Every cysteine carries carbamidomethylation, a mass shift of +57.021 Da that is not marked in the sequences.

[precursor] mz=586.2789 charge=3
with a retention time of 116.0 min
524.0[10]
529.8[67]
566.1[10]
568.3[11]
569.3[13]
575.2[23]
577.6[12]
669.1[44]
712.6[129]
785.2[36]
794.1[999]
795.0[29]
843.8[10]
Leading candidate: AVYSFMAMMEQIHAK
Conf.: high
Modifications: none | Molecular formula: C78H121N19O21S3 | Theoretical neutral mass: 1755.8147 Da | Matched intensity: 84% | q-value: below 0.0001 | Protein: ribonucleoside-diphosphate reductase (nrdF, A0A0H3K6R4) | Position in protein: 83-97
Fragment matches:
669.1  y11²⁺
712.6  y12²⁺
794.1  y13²⁺

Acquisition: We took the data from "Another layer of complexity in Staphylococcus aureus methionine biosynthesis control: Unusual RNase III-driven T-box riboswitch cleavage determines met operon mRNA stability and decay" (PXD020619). Biological source: Staphylococcus aureus subsp. aureus str. Newman. Digestion enzyme: trypsin. Fragmentation was done with CID. Expect fragment mass errors of up to 0.5 m/z.